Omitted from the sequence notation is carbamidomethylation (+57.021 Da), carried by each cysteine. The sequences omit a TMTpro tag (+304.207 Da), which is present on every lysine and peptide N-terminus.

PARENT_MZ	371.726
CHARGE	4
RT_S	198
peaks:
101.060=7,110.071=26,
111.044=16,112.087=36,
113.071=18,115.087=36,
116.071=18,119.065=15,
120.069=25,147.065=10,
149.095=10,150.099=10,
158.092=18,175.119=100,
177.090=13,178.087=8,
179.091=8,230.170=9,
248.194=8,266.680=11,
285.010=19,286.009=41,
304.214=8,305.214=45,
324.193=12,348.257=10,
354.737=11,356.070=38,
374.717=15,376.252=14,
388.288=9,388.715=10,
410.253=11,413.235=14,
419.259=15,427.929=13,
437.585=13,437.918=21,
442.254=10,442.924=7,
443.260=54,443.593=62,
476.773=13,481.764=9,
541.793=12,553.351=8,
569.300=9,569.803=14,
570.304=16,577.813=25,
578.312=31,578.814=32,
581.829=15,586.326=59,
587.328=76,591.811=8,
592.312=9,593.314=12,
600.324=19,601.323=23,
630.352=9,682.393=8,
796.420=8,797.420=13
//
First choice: ARDETKR (high)
Share of listed intensity explained: 25%
Bonds covered: 6 of 6
Source protein: Syntaxin-3 (Stx3, Q64704)
Location: 246-252
Protein's organism: Mus musculus
Identified fragments: imm. R-NH3 at 112.087 | y1-NH3 at 158.092 | y1 at 175.119 | b2(2+) at 266.680 | y2(2+) at 304.214 | intact tag at 305.214 | b3(2+) at 324.193 | a1 at 348.257 | y3(2+) at 354.737 | b1 at 376.252 | b4(2+) at 388.715 | y4-H2O(2+) at 410.253 | y4(2+) at 419.259 | y5(2+) at 476.773 | b3-NH3 at 630.352

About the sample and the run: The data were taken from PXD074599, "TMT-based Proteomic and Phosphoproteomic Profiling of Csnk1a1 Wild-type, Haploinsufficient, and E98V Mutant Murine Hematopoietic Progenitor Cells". The sample analysed here came from Mus musculus. Experimental condition: material: hematopoietic progenitor cells; extract: total proteome; mixed genotypes: Csnk1a1 wild type, heterozygous floxed, haploinsufficient, E98V mutant; fraction: 28. The peptides result from digestion with trypsin. Data were collected with HCD fragmentation on Orbitrap Exploris 480.